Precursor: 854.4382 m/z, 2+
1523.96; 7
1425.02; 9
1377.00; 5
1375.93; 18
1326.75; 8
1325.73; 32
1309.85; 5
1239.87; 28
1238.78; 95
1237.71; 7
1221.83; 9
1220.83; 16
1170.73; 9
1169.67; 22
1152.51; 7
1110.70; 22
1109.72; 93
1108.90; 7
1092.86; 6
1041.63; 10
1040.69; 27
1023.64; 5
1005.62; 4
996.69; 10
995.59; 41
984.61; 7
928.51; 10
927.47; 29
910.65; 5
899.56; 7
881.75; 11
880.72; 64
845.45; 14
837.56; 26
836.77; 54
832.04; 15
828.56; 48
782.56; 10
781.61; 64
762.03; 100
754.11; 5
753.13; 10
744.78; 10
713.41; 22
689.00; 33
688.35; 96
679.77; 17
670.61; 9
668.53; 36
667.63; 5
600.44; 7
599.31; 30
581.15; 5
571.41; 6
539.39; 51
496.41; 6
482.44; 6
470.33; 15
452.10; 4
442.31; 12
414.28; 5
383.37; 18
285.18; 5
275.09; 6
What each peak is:
* 383.37 = y3 +VVR(+10.01)
* 482.44 = y4 +V
* 539.39 = y5 +G
* 668.53 = y6 +E
* 781.61 = y7 +I
* 880.72 = y8 +V
* 995.59 = y9 +D
* 1109.72 = y10 +N
* 1238.78 = y11 +E
* 1375.93 = y12 +H
* 688.35 = y12^2+
* 762.03 = y13^2+ +F
* 470.33 = b4
* 599.31 = b5 +E
* 713.41 = b6 +N
* 828.56 = b7 +D
* 927.47 = b8 +V
* 1040.69 = b9 +I
* 1169.67 = b10 +E
* 1325.73 = b12 +GV
* 1523.96 = b14 +VV
* 1220.83 = y11-H2O
* 753.13 = y13-H2O^2+
* 1023.64 = b9-NH3
* 1152.51 = b10-NH3
* 442.31 = a4
* 571.41 = a5
* 899.56 = a8
* 845.45 = prec-H2O^2+
* 600.44 = b5 isotope
* 782.56 = y7 isotope
* 881.75 = y8 isotope
* 928.51 = b8 isotope
* 996.69 = y9 isotope
* 1041.63 = b9 isotope
* 1110.70 = y10 isotope
* 1170.73 = b10 isotope
* 1221.83 = y11-H2O isotope
* 1239.87 = y11 isotope
* 1326.75 = b12 isotope
* 1377.00 = y12 isotope
Candidates, best first: {"GQFHENDVIEGVVVR(+10.01)": "very strong, 99%"}
Precursor error: +0.2 ppm
Matched intensity: 81%
Bond coverage: 12 of 14
From protein: Small ribosomal subunit protein bS1 (rpsA, Q99U14)
Observed mass: 1706.862 Da
Order not fixed by the main ion series: G1-Q2

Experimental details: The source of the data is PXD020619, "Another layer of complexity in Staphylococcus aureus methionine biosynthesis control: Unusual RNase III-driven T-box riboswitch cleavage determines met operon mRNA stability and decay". The sample is from Staphylococcus aureus subsp. aureus str. Newman. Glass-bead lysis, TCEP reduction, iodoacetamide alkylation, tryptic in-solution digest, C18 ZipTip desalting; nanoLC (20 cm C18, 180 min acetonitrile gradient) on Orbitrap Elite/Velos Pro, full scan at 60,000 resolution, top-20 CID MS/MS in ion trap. The sample: strain: Newman; material: cells; medium: chemically defined medium without methionine; treatment: methionine addition after methionine deprivation; dose: 10 mM methionine. Proteins were proteolysed with trypsin. Fragment tolerance: 0.5 m/z.